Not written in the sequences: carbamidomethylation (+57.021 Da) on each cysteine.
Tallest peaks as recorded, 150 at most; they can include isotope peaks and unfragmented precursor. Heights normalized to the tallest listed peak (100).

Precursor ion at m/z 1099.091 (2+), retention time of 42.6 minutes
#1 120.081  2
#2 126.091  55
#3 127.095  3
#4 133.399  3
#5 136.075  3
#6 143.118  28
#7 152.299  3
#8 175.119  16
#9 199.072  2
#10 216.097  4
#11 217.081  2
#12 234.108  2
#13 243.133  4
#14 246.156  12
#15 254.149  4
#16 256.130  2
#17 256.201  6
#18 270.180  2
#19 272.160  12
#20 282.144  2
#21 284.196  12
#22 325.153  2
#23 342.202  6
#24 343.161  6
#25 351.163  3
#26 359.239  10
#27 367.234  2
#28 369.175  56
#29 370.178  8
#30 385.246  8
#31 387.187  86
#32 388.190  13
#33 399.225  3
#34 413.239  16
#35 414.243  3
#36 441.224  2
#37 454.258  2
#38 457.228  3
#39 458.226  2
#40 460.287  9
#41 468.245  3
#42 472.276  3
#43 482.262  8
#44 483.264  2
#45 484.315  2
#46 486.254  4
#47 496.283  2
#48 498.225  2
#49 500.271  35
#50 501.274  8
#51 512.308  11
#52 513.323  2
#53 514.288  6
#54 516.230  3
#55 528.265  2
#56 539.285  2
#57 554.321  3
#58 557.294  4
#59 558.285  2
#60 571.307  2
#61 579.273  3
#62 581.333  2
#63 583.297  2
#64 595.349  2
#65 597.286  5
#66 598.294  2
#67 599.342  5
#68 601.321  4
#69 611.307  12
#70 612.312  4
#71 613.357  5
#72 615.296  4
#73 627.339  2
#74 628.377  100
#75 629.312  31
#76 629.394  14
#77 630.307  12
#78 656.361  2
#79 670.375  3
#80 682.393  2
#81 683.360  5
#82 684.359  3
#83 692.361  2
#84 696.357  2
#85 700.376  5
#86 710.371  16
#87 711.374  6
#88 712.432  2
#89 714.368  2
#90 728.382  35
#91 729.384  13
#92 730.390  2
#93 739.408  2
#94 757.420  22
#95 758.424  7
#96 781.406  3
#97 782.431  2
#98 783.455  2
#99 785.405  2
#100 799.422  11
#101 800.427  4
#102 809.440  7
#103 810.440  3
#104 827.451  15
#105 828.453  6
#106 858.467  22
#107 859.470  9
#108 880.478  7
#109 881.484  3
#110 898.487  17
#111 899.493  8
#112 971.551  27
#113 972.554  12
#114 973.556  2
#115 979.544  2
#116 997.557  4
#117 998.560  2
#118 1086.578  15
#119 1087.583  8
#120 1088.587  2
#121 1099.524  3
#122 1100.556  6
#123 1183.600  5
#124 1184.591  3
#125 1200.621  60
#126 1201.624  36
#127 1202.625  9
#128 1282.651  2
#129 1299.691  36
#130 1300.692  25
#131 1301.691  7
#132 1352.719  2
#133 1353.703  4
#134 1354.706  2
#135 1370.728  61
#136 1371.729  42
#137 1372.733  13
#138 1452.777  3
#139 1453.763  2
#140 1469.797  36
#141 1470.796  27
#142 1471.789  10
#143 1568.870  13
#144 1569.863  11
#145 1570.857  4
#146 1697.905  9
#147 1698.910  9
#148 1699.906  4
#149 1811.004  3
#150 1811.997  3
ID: DTK[Acetyl]LEVVAVNDLTEPATLAR [high]
Calculated mass: 2196.1638 Da; Cleavages seen: 17 of 19; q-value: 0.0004; Protein: Glyceraldehyde-3-phosphate dehydrogenase (gap2, Q93J08); Protein positions: 24-43
Peak identities: 126.091 = immonium K(ac)-NH3; 127.095 = immonium K(ac)-NH3 M+1; 143.118 = immonium K(ac); 175.119 = y1; 199.072 = b2-H2O; 217.081 = b2; 243.133 = internal LE; 246.156 = y2; 254.149 = internal TK[Acetyl]-H2O; 256.201 = internal K[Acetyl]L-CO; 270.180 = internal VVA; 272.160 = internal TK[Acetyl]; 284.196 = internal K[Acetyl]L; 342.202 = internal LEV; 343.161 = internal NDL; 359.239 = y3; 367.234 = internal TK[Acetyl]L-H2O; 369.175 = b3-H2O; 370.178 = b3-H2O M+1; 385.246 = internal TK[Acetyl]L; 387.187 = b3; 388.190 = b3 M+1; 399.225 = internal EVVA; 413.239 = internal K[Acetyl]LE; 414.243 = internal K[Acetyl]LE M+1; 460.287 = y4; 472.276 = a4; 482.262 = b4-H2O; 483.264 = b4-H2O M+1; 500.271 = b4; 501.274 = b4 M+1; 512.308 = internal K[Acetyl]LEV; 514.288 = internal TK[Acetyl]LE; 601.321 = a5; 611.307 = b5-H2O; 612.312 = b5-H2O M+1; 628.377 = y6; 629.312 = b5; 710.371 = b6-H2O; 711.374 = b6-H2O M+1; 728.382 = b6; 729.384 = b6 M+1; 730.390 = b6 M+2; 739.408 = y7-H2O; 757.420 = y7; 758.424 = y7 M+1; 785.405 = b14++; 809.440 = b7-H2O; 810.440 = b7-H2O M+1; 827.451 = b7; 828.453 = b7 M+1; 858.467 = y8; 859.470 = y8 M+1; 880.478 = b8-H2O; 881.484 = b8-H2O M+1; 898.487 = b8; 899.493 = b8 M+1; 971.551 = y9; 972.554 = y9 M+1; 973.556 = y9 M+2; 979.544 = b9-H2O; 997.557 = b9; 998.560 = b9 M+1; 1086.578 = y10; 1087.583 = y10 M+1; 1088.587 = y10 M+2; 1183.600 = y11-NH3; 1200.621 = y11; 1201.624 = y11 M+1; 1202.625 = y11 M+2; 1282.651 = y12-NH3; 1299.691 = y12; 1300.692 = y12 M+1; 1301.691 = y12 M+2; 1352.719 = y13-H2O; 1353.703 = y13-NH3; 1354.706 = y13-NH3 M+1; 1370.728 = y13; 1371.729 = y13 M+1; 1372.733 = y13 M+2; 1452.777 = y14-NH3; 1469.797 = y14; 1470.796 = y14 M+1; 1471.789 = y14 M+2; 1568.870 = y15; 1569.863 = y15 M+1; 1570.857 = y15 M+2; 1697.905 = y16; 1698.910 = y16 M+1; 1699.906 = y16 M+2; 1811.004 = y17; 1811.997 = y17 M+1

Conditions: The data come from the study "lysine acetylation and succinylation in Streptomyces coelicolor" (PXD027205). The sample under study is from Streptomyces coelicolor. Recorded for this sample: strain: M145; material: mycelium cells; medium: TSB with 50 mM glucose; time: log phase, 2 days. The proteins had been digested by trypsin. Fragmentation was carried out by HCD, with Q Exactive HF-X as the instrument.